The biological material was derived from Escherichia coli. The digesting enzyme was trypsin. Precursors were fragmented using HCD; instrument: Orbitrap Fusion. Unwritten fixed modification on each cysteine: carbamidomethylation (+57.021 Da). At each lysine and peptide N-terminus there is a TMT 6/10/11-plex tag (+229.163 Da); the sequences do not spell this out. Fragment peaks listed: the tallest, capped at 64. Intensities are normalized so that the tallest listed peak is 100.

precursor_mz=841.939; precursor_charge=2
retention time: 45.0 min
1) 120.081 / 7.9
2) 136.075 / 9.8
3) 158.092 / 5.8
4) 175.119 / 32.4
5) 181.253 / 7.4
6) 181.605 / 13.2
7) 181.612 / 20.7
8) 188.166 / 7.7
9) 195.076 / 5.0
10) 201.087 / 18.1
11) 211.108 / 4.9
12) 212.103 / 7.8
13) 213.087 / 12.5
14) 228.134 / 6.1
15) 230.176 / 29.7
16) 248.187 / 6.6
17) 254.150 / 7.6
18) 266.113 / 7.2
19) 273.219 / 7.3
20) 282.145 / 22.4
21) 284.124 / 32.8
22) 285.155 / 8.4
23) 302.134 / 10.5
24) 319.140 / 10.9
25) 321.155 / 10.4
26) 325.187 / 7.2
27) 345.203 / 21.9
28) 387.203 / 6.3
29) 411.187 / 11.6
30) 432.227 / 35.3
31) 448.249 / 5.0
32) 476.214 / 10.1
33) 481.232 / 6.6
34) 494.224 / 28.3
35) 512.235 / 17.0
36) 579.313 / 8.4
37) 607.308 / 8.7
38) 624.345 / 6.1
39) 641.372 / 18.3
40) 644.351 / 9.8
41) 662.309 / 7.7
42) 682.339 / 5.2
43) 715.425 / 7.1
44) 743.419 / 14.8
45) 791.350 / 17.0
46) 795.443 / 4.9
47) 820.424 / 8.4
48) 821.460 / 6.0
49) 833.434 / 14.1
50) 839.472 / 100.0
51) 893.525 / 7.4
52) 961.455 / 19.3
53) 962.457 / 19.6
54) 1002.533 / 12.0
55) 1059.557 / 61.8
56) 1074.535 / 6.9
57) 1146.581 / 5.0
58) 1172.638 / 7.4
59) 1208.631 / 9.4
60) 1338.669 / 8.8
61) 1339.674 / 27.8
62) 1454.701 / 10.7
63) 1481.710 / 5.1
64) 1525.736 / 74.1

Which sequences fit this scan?
DMGEEIGLATVYR
How sure: 99%

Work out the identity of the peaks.
y1 175.119 | b1 345.203 | b7 isotope 962.457 | b7 961.455 | b5 791.350 | precursor-NH3++ 833.434 | y2-NH3 321.155 | immonium Y 136.075 | y12 1338.669 | b4 662.309 | b8 1074.535 | y1-NH3 158.092 | a2 448.249

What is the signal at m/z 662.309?
Ion: b4. m/z: 662.309. Corresponds to the first 4 residues (DMGE), charge 1+.